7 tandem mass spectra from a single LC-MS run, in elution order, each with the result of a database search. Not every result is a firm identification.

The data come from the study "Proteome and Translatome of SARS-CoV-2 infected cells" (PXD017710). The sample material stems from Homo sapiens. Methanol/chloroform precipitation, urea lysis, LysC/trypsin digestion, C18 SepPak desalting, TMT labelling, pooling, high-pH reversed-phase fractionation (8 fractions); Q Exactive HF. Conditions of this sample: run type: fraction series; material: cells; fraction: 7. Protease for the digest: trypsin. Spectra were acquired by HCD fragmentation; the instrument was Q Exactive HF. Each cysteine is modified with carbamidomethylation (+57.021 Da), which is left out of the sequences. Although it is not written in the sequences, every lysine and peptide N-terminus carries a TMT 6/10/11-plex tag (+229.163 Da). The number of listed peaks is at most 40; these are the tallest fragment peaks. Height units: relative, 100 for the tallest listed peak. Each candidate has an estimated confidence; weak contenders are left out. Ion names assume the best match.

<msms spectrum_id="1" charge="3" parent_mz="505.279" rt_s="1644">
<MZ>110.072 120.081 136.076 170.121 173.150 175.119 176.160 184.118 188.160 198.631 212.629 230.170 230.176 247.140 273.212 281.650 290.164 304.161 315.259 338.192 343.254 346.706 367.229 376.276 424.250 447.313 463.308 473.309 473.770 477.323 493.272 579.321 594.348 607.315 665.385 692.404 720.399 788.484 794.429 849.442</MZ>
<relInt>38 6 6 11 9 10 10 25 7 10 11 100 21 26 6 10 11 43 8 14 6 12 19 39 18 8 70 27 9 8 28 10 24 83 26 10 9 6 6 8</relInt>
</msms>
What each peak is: 376.276: y_1 +K, 463.308: y_2 +S, 594.348: y_3 +M, 665.385: y_4 +A, 794.429: y_5 +E, 367.229: b_1 +H, 184.118: b_1(2+), 424.250: b_2 +G, 212.629: b_2(2+), 493.272: b_3 +S(-h2o), 247.140: b_3(2+), 607.315: b_4 +N, 304.161: b_4(2+), 720.399: b_5 +I, 849.442: b_6 +E, 579.321: a_4, 692.404: a_5, 110.072: imm H, 230.170: cleaved tag
Top candidate: HGS(-h2o)NIEAMSK (confidence 90%)
Modified residues: dehydration on S3
Intensity explained: 73%
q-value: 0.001
From protein: Acetyl-CoA acetyltransferase, cytosolic (ACAT2, Q9BWD1)
Precursor neutral mass: 1512.815 Da

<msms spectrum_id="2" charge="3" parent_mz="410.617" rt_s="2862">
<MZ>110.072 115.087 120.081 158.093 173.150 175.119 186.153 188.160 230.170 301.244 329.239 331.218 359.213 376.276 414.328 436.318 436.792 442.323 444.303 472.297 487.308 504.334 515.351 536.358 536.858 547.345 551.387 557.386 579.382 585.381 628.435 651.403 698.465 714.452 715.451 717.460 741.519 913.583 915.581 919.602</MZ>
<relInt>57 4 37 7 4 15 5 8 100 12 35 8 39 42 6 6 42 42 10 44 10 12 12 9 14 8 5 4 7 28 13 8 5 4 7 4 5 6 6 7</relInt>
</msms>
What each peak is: 175.119: y_1 +R, 331.218: b_1 +T, 444.303: b_2 +L, 557.386: b_3 +L, 715.451: b_5 +AS, 158.093: y_1-NH3, 230.170: cleaved tag
Top candidate: TLLASILLR picked at isotope +1 (confidence 70%)
Precursor neutral mass: 1228.829 Da (M+1 peak)

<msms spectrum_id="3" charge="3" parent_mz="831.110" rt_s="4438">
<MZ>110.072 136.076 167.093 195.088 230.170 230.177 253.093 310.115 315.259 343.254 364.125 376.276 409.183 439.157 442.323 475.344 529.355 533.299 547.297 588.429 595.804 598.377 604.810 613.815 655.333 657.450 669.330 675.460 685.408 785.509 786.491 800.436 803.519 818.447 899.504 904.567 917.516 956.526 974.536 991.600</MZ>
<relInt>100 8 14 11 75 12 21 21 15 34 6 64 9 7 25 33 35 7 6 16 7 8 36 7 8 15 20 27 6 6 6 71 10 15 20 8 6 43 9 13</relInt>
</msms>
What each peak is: -
Top candidate: no confident match
Precursor neutral mass: 2490.308 Da

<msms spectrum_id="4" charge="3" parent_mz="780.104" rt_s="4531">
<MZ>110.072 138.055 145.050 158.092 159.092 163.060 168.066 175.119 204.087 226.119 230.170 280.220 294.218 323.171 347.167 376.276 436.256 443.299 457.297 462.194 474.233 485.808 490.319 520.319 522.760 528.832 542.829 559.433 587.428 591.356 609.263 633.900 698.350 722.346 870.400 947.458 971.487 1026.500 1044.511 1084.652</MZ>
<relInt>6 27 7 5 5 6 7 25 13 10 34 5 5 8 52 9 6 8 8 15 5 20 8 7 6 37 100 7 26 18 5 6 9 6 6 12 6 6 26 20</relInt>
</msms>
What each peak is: 175.119: y_1 +R, 347.167: y_3 +GD, 462.194: y_4 +N(deam), 609.263: y_5 +F, 722.346: y_6 +I, 947.458: y_8 +PQ, 474.233: y_8(2+), 1044.511: y_9 +P, 522.760: y_9(2+), 587.428: b_1 +K, 294.218: b_1(2+), 457.297: b_4(2+) +PTQ, 485.808: b_5(2+) +G, 1084.652: b_6 +N, 542.829: b_6(2+), 591.356: b_7(2+) +P, 158.092: y_1-NH3, 1026.500: y_9-H2O, 559.433: a_1, 226.119: int(PQ), 323.171: int(PPQ), 436.256: int(LPPQ), 698.350: int(PPQIFN(deam)), 230.170: cleaved tag
Top candidate: KPTQGNPLPPQIFN(deam)GDR (confidence 99%)
Modified residues: deamidation on N14
Intensity explained: 73%
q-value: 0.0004
From protein: SH3 domain-binding glutamic acid-rich-like protein 2 (SH3BGRL2, Q9UJC5)
Precursor neutral mass: 2337.290 Da

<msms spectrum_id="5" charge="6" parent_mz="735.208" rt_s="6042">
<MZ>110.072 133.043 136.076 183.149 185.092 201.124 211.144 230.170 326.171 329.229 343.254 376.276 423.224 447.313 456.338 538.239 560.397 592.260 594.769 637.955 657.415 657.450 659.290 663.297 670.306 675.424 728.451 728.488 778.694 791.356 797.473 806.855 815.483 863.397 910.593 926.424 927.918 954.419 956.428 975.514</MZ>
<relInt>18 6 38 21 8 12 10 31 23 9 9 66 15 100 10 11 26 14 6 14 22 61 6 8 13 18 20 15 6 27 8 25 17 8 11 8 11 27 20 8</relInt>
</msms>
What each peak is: 376.276: y_1 +K, 447.313: y_2 +A, 560.397: y_3 +L, 675.424: y_4 +D, 592.260: b_3 +CSD, 663.297: b_4 +A, 791.356: b_6 +AG, 954.419: b_7 +Y, 594.769: b_9(2+) +PH, 806.855: b_13(2+), 538.239: b_13(3+), 863.397: b_14(2+) +L, 927.918: b_15(2+) +E, 956.428: b_16(2+) +G, 637.955: b_16(3+), 670.306: b_17(3+) +P, 778.694: b_20(3+) +PLD, 657.415: y_4-H2O, 926.424: a_7, 183.149: int(PL-CO), 185.092: int(SP), 201.124: int(SI), 211.144: int(PL), 326.171: int(PLD), 423.224: int(PPLD), 659.290: int(PHATHD), 110.072: imm H, 133.043: imm C(cam), 136.076: imm Y, 230.170: cleaved tag
Top candidate: CSDAAGYPHATHDLEGPPLDAYSIQGQHTISPLDLAK picked at isotope +2 (confidence 90%)
Modified residues: only the fixed ones
Intensity explained: 79%
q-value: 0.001
From protein: Poly(rC)-binding protein 1 (PCBP1, Q15365)
Precursor neutral mass: 4405.204 Da (M+2 peak)

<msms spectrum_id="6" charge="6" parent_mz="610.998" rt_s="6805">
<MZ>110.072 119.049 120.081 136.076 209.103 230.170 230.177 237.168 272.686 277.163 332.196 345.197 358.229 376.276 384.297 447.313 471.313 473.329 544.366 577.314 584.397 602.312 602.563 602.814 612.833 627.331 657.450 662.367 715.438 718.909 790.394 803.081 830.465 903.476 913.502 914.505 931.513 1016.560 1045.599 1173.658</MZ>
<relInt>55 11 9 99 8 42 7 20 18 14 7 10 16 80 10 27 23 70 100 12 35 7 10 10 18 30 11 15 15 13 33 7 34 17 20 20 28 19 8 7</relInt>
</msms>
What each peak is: 376.276: y_1 +K, 473.329: y_2 +P, 237.168: y_2(2+), 345.197: b_1 +D, 627.331: b_4 +PAN, 790.394: b_5 +Y, 903.476: b_6 +I, 1016.560: b_7 +L, 577.314: b_8(2+) +H, 612.833: b_9(2+) +A, 662.367: b_10(2+) +V, 718.909: b_11(2+) +L, 209.103: int(HA), 110.072: imm H, 136.076: imm Y, 230.170: cleaved tag
Top candidate: DPANYILHAVLVHSGDNHGGHYVVYLNPK picked at isotope +3 (confidence 90%)
Modified residues: only the fixed ones
Intensity explained: 54%
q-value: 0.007
From protein: Ubiquitin carboxyl-terminal hydrolase 7 (USP7, Q93009)
Precursor neutral mass: 3659.944 Da (M+3 peak)

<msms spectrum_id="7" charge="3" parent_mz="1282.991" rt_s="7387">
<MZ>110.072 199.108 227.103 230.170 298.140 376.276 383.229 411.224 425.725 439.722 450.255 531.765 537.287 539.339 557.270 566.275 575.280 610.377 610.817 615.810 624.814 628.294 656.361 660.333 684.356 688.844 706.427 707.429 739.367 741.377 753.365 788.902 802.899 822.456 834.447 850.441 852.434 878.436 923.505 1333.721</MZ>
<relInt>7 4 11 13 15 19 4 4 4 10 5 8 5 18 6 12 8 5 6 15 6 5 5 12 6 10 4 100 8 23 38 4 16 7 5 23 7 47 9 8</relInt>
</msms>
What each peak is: 376.276: y_1 +K, 539.339: y_2 +Y, 610.377: y_3 +A, 707.429: y_4 +P, 822.456: y_5 +D, 923.505: y_6 +T, 1333.721: y_10, 450.255: b_2 +GY, 537.287: b_3 +S, 684.356: b_4 +F, 741.377: b_5 +G, 878.436: b_6 +H, 439.722: b_6(2+), 531.765: b_8(2+) +PS, 575.280: b_9(2+) +S, 624.814: b_10(2+) +V, 660.333: b_11(2+) +A, 688.844: b_12(2+) +G, 753.365: b_13(2+) +E, 802.899: b_14(2+) +V, 852.434: b_15(2+) +V, 566.275: b_9-H2O(2+), 615.810: b_10-H2O(2+), 656.361: a_4, 850.441: a_6, 199.108: int(PE-CO), 227.103: int(PE), 298.140: int(PEA), 411.224: int(PEAI), 110.072: imm H, 230.170: cleaved tag
Top candidate: GYSFGHPSSVAGEVVFNTGLGGYPEAITDPAYK picked at isotope +1 (confidence 98%)
Modified residues: only the fixed ones
Intensity explained: 91%
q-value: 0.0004
From protein: Carbamoyl-phosphate synthase [ammonia], mitochondrial (CPS1, P31327)
Precursor neutral mass: 3845.951 Da (M+1 peak)